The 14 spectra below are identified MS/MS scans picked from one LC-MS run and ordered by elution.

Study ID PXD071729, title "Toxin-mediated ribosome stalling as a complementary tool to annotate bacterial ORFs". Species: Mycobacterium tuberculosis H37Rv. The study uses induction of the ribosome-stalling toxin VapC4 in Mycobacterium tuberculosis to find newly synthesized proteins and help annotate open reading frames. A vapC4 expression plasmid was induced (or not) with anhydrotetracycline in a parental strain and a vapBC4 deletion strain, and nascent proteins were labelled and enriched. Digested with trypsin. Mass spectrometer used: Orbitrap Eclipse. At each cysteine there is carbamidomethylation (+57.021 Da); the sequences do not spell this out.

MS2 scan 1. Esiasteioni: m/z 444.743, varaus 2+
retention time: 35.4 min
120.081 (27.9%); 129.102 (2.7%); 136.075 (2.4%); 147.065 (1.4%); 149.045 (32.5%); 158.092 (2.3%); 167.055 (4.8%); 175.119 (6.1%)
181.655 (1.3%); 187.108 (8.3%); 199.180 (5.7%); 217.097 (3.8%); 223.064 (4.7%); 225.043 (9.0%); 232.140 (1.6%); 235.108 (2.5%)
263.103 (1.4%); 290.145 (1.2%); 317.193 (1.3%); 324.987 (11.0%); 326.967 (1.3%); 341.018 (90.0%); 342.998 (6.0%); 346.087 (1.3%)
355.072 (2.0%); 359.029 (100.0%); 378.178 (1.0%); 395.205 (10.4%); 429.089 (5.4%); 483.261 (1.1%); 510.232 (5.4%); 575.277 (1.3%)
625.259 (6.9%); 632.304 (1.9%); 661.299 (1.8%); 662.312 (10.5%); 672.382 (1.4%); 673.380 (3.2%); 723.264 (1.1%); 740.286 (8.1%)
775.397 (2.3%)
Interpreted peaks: y1 (175.119), y3 (317.193), y5 (575.277), y6 (662.312), y7 (775.397), y1-NH3 (158.092), a2 (199.180)
Possible sequences:
1. LLSEEAAR (prob. 90%)
Share of listed intensity explained: 7% | Cleavages seen: 5 of 7 | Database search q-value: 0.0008
Probably mixed in: FDDDYGR (2+, m/z 444.18): y2 (232.140), b2 (263.103), y3 (395.205), y4 (510.232), y5 (625.259), y6 (740.286)

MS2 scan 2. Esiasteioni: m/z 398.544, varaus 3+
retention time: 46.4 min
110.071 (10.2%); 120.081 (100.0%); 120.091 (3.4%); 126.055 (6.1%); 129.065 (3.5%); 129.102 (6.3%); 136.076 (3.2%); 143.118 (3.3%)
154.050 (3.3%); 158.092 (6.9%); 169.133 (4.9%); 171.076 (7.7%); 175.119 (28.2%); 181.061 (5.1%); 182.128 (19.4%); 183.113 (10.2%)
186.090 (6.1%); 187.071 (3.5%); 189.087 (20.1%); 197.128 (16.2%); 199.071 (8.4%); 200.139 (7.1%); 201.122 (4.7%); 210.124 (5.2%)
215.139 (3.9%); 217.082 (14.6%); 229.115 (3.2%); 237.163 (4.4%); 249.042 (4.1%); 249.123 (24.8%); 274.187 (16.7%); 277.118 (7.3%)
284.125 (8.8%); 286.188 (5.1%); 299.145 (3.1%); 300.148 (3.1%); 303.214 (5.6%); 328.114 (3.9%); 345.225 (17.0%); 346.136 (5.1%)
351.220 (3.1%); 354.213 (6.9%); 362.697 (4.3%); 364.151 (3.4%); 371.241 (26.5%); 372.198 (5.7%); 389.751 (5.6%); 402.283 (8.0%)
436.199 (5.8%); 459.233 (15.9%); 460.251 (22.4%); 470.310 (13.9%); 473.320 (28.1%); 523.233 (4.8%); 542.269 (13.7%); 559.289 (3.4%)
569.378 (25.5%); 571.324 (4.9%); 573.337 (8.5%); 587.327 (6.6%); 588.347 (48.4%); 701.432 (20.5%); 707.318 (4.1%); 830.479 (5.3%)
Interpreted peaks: y2 (303.214), y3 (402.283), y4 (473.320), y4 2+ (237.163), y5 (588.347), y6 (701.432), y6 2+ (351.220), y7 (830.479), b2 (277.118), b3 (364.151), y1-H2O (129.102), y2-NH3 (286.188), y5-NH3 (571.324), b3-H2O (346.136), a2 (249.123), immonium F (120.081)
Possible sequences:
1. FESEIDAVRK (prob. 99%)
Share of listed intensity explained: 39% | Cleavages seen: 7 of 9 | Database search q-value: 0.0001

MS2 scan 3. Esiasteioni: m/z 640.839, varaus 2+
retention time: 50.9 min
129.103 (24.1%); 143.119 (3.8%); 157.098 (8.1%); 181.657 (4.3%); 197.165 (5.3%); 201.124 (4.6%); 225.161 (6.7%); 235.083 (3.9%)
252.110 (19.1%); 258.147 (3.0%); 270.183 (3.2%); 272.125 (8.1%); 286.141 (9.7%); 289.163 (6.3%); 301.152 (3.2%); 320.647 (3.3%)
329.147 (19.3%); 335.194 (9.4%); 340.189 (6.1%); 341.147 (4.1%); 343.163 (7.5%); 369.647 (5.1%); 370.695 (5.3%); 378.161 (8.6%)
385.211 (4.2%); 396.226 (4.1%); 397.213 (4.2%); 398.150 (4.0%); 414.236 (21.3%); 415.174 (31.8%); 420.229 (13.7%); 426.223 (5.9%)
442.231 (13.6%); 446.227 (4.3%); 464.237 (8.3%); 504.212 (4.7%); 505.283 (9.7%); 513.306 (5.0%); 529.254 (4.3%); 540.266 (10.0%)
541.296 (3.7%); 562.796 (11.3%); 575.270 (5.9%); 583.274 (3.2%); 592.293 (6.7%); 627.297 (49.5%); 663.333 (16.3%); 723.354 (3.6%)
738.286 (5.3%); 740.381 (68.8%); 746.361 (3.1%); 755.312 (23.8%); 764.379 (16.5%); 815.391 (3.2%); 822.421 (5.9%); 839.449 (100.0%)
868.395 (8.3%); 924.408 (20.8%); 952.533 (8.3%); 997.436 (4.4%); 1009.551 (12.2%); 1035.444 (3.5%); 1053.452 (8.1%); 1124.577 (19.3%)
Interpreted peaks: y3 (289.163), y4 (426.223), y5 (540.266), y6 (627.297), y7 (740.381), y7 2+ (370.695), y8 (839.449), y8 2+ (420.229), y9 (952.533), y10 (1009.551), y10 2+ (505.283), y11 (1124.577), y11 2+ (562.796), b2 (157.098), b3 (272.125), b4 (329.147), b5 (442.231), b6 (541.296), y7-NH3 (723.354), y8-NH3 (822.421), a2 (129.103), a4 (301.152), a5 (414.236), a6 (513.306), internal LS (201.124), internal GIV (270.183), internal DGI (286.141), internal VDGI (385.211)
Possible sequences:
1. GVDGIVLSNHGGR (prob. 99%)
Share of listed intensity explained: 62% | Cleavages seen: 9 of 12 | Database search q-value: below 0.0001
Probably mixed in: NHYPQDLECTAQESTK (3+, m/z 640.95): b2 (252.110), y3 (335.194), b3 (415.174), y4 (464.237), y5 (592.293), y6 (663.333), b6 (755.312), y7 (764.379), b7 (868.395), y8 (924.408), b8 (997.436), y9 (1053.452)

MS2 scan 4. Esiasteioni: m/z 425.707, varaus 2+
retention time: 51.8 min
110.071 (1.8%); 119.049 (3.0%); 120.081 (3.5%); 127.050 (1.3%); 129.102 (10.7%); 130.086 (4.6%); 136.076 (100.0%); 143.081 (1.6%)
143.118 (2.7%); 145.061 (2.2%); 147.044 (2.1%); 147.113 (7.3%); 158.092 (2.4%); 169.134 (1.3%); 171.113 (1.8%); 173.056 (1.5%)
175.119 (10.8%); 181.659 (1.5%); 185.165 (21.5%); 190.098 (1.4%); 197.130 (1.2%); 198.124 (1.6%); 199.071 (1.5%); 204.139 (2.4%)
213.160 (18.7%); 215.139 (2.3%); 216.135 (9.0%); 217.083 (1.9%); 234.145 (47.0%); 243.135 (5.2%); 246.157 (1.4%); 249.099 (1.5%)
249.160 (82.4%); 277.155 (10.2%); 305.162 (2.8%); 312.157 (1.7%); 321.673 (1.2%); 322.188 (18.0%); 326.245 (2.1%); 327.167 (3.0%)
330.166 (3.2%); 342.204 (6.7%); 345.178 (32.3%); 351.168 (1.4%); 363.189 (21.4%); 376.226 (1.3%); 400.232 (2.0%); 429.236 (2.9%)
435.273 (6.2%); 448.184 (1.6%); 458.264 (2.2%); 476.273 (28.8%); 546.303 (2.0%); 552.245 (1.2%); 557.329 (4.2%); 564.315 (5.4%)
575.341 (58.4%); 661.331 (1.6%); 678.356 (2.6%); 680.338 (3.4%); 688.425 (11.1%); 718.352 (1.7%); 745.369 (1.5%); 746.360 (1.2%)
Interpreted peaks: y1 (175.119), y2 (322.188), y3 (435.273), y4 (564.315), y5 (678.356), b2 (173.056), y1-NH3 (158.092), y2-NH3 (305.162), y4-H2O (546.303), y5-NH3 (661.331), y6-NH3 (718.352), a2 (145.061), immonium F (120.081)
Possible sequences:
1. DGNELFR (prob. 90%)
Share of listed intensity explained: 10% | Cleavages seen: 5 of 6 | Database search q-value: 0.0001
Probably mixed in: YIVLESK (2+, m/z 426.25): y1 (147.113), y2 (234.145), b2 (277.155), y3 (363.189), b3 (376.226), y4 (476.273), y5 (575.341), y6 (688.425)

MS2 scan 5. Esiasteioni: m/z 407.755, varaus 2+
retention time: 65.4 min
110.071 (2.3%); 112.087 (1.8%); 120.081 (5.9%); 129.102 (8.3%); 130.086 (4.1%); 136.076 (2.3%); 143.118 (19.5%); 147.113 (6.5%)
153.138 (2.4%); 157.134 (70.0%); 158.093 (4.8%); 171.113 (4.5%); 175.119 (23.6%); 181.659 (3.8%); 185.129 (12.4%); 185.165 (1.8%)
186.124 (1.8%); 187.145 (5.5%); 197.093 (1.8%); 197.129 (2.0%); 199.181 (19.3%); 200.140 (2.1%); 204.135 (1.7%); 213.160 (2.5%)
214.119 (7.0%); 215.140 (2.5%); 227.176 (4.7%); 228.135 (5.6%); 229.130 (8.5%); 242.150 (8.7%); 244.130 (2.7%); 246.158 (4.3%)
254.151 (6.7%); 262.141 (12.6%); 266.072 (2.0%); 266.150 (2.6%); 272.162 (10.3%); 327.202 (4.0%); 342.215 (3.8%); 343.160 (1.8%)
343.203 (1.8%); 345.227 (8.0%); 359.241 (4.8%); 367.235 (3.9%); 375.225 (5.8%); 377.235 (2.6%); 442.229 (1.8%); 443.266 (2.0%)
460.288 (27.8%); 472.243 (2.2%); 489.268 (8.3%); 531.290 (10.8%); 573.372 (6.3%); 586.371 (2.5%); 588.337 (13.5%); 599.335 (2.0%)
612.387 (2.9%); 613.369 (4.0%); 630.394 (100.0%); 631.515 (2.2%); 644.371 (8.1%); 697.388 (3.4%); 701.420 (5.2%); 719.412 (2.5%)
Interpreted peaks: y1 (147.113), y2 (262.141), y3 (375.225), y4 (489.268), y5 (588.337), y6 (701.420), b2 (227.176), y1-H2O (129.102), y1-NH3 (130.086), y2-H2O (244.130), y4-NH3 (472.243), a2 (199.181)
Possible sequences:
1. LLVNLDK (prob. 99%)
Share of listed intensity explained: 18% | Cleavages seen: 6 of 6 | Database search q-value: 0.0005

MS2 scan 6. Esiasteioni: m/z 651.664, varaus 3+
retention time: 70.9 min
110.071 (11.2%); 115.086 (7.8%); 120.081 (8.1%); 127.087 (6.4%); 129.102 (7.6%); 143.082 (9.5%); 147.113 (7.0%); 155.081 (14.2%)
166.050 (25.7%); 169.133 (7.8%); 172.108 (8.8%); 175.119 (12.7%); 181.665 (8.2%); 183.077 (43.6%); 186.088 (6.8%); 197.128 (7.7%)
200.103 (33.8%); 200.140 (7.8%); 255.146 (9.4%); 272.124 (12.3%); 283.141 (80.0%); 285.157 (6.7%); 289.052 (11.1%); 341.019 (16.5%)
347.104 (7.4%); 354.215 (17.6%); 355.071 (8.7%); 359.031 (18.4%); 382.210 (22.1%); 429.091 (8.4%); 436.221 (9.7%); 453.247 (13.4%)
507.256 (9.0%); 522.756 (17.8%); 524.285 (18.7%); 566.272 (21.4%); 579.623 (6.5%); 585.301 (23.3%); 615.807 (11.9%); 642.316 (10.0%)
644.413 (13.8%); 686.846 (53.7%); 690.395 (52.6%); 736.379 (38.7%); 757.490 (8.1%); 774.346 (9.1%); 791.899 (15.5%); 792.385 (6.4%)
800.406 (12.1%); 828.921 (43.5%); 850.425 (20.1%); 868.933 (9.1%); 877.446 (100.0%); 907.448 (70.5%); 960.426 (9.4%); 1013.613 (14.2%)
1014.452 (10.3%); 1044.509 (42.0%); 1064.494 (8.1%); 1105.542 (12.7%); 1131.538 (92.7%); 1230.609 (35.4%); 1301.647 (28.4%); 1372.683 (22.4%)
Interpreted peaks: y1 (175.119), y6 (690.395), y7 (850.425), y8 (907.448), y9 (1044.509), y9 2+ (522.756), y10 (1131.538), y10 2+ (566.272), y11 (1230.609), y11 2+ (615.807), y12 (1301.647), y13 (1372.683), y13 2+ (686.846), y14 2+ (736.379), y15 2+ (800.406), y16 2+ (828.921), y17 2+ (877.446), y17 3+ (585.301), b2 (200.103), y12-H2O 2+ (642.316), y15-NH3 2+ (791.899), y17-NH3 2+ (868.933), b2-NH3 (183.077), a2 (172.108), internal AA-CO (115.086), internal PG-CO (127.087), internal AA (143.082), internal PG (155.081), internal GQ (186.088), internal QPG (283.141), internal GQV (285.157), internal PGQV (382.210), internal PGQVA (453.247), internal PGQVAA (524.285), immonium H (110.071), immonium F (120.081)
Possible sequences:
1. AQPGQVAAVSHGCPSALFR (prob. 99%)
Share of listed intensity explained: 77% | Cleavages seen: 13 of 18 | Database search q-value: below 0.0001
Probably mixed in: CEGAQLGVLVTR (2+, m/z 651.85): b3 (347.104), y6 (644.413), y7 (757.490), y10 (1013.613)

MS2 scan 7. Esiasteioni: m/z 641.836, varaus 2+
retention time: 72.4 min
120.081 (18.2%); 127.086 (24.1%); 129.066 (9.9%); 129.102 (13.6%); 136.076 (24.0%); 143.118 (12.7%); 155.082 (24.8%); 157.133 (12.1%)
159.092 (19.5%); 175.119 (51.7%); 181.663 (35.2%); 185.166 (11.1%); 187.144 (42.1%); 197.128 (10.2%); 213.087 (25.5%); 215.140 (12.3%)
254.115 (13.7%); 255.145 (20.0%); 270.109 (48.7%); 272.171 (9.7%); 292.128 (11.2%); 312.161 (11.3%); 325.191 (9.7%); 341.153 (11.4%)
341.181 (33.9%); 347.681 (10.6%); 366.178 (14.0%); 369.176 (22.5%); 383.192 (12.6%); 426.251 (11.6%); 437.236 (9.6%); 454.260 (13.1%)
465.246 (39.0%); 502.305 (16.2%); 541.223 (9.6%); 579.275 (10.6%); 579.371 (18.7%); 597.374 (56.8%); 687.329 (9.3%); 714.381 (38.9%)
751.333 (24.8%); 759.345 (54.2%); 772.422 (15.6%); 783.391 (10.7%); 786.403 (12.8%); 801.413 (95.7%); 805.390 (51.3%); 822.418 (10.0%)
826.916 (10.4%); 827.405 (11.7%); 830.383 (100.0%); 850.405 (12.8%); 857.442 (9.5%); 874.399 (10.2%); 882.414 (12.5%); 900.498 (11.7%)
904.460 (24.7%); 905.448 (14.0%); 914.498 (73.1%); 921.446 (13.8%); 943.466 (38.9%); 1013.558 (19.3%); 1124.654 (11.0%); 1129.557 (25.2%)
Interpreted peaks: y1 (175.119), y4 (502.305), y6 (714.381), y7 (801.413), y8 (914.498), y9 (1013.558), b2 (155.082), b3 (270.109), b4 (369.176), y7-H2O (783.391), a2 (127.086), a4 (341.181)
Possible sequences:
1. GPDVISPDVIDR (prob. 99%)
Share of listed intensity explained: 31% | Cleavages seen: 7 of 11 | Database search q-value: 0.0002
Probably mixed in: HVEVPDQVVAVGDDAM[Oxidation]VK (3+, m/z 641.99): b3 (366.178), b4 (465.246), y7 (751.333), b7 (805.390), b8 (904.460)

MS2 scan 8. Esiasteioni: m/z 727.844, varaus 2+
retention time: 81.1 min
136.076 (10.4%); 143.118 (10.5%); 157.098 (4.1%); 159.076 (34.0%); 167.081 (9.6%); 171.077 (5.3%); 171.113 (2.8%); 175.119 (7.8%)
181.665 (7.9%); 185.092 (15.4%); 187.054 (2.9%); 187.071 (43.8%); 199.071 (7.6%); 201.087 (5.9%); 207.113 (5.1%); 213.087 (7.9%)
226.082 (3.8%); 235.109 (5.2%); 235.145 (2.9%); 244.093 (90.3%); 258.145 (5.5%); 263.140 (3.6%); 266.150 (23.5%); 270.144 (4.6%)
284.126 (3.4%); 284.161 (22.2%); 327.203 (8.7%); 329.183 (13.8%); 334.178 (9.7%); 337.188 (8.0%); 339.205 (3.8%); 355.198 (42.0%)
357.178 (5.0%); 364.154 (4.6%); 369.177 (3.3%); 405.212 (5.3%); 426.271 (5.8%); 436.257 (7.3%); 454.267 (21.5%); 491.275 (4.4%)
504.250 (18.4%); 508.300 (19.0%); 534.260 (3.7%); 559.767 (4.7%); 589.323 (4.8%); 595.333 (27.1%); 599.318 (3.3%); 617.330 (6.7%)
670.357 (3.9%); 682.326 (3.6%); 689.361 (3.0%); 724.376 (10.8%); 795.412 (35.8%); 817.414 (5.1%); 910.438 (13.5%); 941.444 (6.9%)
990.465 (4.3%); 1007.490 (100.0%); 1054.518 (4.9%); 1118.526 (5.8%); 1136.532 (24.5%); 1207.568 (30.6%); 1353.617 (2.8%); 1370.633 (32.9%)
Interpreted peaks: y1 (175.119), y9 (1054.518), b2 (201.087), immonium Y (136.076)
Possible sequences:
1. EAAELGMAAIYCR (prob. 90%)
Share of listed intensity explained: 3% | Cleavages seen: 3 of 12 | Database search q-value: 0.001
Probably mixed in: DAGLPSVAVYAEPDAESPHVR (3+, m/z 727.36): b2 (187.071), b3 (244.093), b4 (357.178), y4 (508.300), y5 (595.333), y6 (724.376), y7 (795.412), y8 (910.438), y9 (1007.490), y10 (1136.532), y11 (1207.568), y12 (1370.633)

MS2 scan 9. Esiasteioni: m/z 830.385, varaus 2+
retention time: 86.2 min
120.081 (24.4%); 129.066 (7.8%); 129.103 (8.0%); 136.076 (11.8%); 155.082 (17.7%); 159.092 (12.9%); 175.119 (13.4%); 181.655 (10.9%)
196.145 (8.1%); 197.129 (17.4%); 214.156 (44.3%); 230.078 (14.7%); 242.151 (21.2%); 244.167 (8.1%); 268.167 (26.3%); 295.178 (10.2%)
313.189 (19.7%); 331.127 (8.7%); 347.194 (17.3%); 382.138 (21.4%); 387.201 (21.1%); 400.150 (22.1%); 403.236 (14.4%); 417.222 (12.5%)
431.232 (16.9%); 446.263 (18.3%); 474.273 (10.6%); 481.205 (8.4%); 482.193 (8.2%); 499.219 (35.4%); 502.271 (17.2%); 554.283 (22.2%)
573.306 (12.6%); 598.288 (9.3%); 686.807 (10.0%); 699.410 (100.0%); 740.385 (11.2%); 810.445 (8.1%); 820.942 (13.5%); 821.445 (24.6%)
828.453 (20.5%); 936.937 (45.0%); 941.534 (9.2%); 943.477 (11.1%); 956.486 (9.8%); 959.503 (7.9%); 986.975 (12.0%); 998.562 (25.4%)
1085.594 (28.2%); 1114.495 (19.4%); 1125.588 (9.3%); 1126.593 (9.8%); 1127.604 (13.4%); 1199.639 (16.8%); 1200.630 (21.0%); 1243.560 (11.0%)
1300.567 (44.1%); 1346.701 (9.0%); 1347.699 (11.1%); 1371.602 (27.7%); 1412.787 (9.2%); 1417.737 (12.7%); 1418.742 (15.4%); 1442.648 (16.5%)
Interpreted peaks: y1 (175.119), y3 (431.232), y4 (502.271), y5 (573.306)
Possible sequences:
1. MCGEPAVGVDAAAQQR (prob. 90%)
Share of listed intensity explained: 5% | Cleavages seen: 4 of 15 | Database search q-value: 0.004
Probably mixed in: QIAFNSGLEPGVVAEK (2+, m/z 829.94): b2 (242.151), b3 (313.189), y3 (347.194), y4 (446.263), y9 (941.534), y13 (1346.701), y14 (1417.737)

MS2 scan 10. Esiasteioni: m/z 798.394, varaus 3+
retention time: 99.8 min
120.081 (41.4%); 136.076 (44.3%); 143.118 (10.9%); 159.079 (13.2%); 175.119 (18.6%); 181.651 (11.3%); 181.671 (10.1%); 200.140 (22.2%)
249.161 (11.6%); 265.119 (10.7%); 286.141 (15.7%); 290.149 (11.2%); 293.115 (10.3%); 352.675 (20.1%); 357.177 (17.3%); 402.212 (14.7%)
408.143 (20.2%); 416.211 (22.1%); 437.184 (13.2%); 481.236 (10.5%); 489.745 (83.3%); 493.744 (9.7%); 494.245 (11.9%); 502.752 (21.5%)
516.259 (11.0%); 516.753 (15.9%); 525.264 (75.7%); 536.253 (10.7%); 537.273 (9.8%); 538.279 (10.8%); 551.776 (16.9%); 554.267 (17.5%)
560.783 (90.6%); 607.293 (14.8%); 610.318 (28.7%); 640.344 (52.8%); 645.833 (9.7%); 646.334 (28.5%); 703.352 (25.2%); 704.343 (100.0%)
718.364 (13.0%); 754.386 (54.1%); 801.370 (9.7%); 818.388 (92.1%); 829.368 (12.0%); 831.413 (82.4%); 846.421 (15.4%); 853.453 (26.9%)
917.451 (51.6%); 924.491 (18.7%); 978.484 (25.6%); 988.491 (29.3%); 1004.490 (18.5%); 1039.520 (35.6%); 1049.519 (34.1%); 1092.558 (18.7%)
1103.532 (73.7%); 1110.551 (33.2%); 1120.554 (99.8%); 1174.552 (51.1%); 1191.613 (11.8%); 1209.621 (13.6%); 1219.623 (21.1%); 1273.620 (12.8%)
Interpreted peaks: y1 (175.119), y2 (290.149), y3 (437.184), y4 (536.253), y5 (607.293), y6 (704.343), y6 2+ (352.675), y7 (818.388), y8 (917.451), y9 (988.491), y10 (1103.532), y11 (1174.552), y12 (1273.620), b4 (402.212), b6 (646.334), b7 (703.352), b8 (831.413), b8 2+ (416.211), b9 (978.484), b9 2+ (489.745), b10 (1049.519), b10 2+ (525.264), b11 (1120.554), b11 2+ (560.783), b12 (1219.623), b12 2+ (610.318), b13 2+ (645.833), y6-CH4SO (640.344), y7-CH4SO (754.386), y7-NH3 (801.370), y8-CH4SO (853.453), y9-CH4SO (924.491), y10-CH4SO (1039.520), y11-CH4SO (1110.551), y12-CH4SO (1209.621), b9-NH3 2+ (481.236), b10-H2O 2+ (516.259), b10-NH3 2+ (516.753), b11-H2O 2+ (551.776), a11 (1092.558), internal VAD (286.141), internal AVAD (357.177), immonium F (120.081)
Possible sequences:
1. RASSPFGQFAAVADAVNPAVM[Oxidation]DR (prob. 99%)
Share of listed intensity explained: 83% | Cleavages seen: 18 of 22 | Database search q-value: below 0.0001

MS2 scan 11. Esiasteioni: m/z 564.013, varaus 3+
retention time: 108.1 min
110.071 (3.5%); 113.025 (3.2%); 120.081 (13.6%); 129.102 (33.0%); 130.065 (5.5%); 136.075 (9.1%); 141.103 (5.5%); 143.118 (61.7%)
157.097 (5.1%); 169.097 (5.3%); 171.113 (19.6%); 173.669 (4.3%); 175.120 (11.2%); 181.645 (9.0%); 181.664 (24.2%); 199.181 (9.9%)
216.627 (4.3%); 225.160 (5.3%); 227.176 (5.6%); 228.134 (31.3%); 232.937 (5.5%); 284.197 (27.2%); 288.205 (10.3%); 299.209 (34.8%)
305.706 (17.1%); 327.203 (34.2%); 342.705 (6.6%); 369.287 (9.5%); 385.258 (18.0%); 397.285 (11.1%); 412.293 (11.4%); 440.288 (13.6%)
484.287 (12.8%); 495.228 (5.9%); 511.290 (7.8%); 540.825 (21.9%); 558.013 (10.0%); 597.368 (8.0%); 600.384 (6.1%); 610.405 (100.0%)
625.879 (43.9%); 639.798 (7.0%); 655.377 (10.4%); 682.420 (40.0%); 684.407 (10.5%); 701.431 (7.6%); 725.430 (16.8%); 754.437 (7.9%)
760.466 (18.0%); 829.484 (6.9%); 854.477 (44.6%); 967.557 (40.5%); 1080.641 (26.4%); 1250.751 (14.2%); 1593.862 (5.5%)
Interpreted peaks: y1 (175.120), y2 (288.205), y3 (385.258), y5 (610.405), y5 2+ (305.706), y6 (725.430), y7 (854.477), y8 (967.557), y8 2+ (484.287), y9 2+ (540.825), y10 2+ (597.368), y11 (1250.751), y11 2+ (625.879), y12 2+ (682.420), y14 2+ (760.466), b2 (171.113), b3 (228.134), b4 (327.203), b5 (440.288), b11 (1080.641), a2 (143.118), a4 (299.209), a5 (412.293), precursor-H2O 3+ (558.013), internal GV-CO (129.102), internal GV (157.097), internal LL-CO (199.181), internal LL (227.176), internal IGL (284.197), internal IGLL (397.285)
Possible sequences:
1. GLGVIGLLIEDPKPLR (prob. 99%)
Share of listed intensity explained: 80% | Cleavages seen: 13 of 15 | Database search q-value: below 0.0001

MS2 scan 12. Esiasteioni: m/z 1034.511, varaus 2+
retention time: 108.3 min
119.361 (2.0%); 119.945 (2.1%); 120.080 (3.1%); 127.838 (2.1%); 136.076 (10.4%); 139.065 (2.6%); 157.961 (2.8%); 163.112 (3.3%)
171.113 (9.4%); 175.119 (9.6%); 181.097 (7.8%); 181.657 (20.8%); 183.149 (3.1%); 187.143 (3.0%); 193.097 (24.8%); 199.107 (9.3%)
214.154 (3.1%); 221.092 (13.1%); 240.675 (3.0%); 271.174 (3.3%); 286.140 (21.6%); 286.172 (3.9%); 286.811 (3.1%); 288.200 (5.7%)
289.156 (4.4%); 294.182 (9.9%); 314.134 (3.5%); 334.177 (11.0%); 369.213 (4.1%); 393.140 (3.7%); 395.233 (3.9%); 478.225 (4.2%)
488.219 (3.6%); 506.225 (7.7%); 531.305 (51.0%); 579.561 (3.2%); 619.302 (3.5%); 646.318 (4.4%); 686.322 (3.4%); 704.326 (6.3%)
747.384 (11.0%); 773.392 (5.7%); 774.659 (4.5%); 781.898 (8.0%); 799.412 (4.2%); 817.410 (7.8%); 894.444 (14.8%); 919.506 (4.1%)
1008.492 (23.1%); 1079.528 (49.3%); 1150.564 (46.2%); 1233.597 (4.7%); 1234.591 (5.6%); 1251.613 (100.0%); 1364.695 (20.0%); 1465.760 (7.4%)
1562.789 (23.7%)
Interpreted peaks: y1 (175.119), y2 (288.200), y4 (531.305), y6 (747.384), y7 (894.444), y8 (1008.492), y9 (1079.528), y10 (1150.564), y11 (1251.613), y12 (1364.695), y14 (1562.789), y14 2+ (781.898), b2 (221.092), b3 (334.177), b5 (506.225), b7 (704.326), b8 (817.410), y2-NH3 (271.174), y11-H2O (1233.597), y11-NH3 (1234.591), y14-NH3 2+ (773.392), b5-H2O (488.219), b7-H2O (686.322), a2 (193.097), internal LG (171.113), internal PT-H2O (181.097), internal PT (199.107), internal LGD (286.140), internal DPT (314.134), immonium F (120.080), immonium Y (136.076)
Possible sequences:
1. GYLGDPTITAANFTDGWLR (prob. 99%)
Share of listed intensity explained: 82% | Cleavages seen: 13 of 18 | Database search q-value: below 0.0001

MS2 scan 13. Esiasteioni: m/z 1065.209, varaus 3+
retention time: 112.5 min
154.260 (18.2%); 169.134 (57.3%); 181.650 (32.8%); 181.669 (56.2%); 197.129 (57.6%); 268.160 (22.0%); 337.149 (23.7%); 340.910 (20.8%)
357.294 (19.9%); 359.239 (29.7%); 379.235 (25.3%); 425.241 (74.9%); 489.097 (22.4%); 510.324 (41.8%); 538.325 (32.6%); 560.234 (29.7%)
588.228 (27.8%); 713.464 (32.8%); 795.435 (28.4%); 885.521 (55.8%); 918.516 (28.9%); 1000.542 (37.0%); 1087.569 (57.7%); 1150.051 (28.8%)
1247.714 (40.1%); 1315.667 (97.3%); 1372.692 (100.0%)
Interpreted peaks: y3 (359.239), y7 (713.464), y9 (885.521), y10 (1000.542), y11 (1087.569), y13 (1315.667), y14 (1372.692), b5 (510.324), b4-H2O (379.235), internal PV-CO (169.134), internal PV (197.129), internal PVID (425.241), internal PVIDI (538.325), internal PVCCA (588.228)
Possible sequences:
1. SLPVIDISAPVCCAPVAAGPMSDGDALAVALR (prob. 90%)
Share of listed intensity explained: 66% | Cleavages seen: 8 of 31 | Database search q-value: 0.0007

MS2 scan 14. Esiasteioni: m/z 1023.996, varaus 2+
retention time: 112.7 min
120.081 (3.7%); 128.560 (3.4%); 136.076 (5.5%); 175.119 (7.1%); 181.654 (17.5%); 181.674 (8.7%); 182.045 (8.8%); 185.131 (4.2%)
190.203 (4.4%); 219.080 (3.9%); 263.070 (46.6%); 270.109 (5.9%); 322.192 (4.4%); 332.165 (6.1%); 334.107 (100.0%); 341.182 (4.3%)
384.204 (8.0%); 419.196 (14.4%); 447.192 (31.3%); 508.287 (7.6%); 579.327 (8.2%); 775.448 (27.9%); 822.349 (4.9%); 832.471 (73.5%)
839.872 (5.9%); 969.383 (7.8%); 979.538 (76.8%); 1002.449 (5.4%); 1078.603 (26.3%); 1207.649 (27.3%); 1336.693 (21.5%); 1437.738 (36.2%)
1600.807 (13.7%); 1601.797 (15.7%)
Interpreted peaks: y1 (175.119), y2 (322.192), y4 (508.287), y5 (579.327), y7 (775.448), y8 (832.471), y9 (979.538), y10 (1078.603), y11 (1207.649), y12 (1336.693), y13 (1437.738), y14 (1600.807), b2 (263.070), b3 (334.107), b4 (447.192), b8 (969.383), b3-CH4SO (270.109), a4 (419.196), internal AL (185.131), internal M[Oxidation]A (219.080), internal M[Oxidation]AL (332.165), immonium F (120.081), immonium Y (136.076), y14 13C (1601.797)
Possible sequences:
1. DM[Oxidation]ALYTEEVFGPVASVFR (prob. 99%)
Share of listed intensity explained: 89% | Cleavages seen: 14 of 17 | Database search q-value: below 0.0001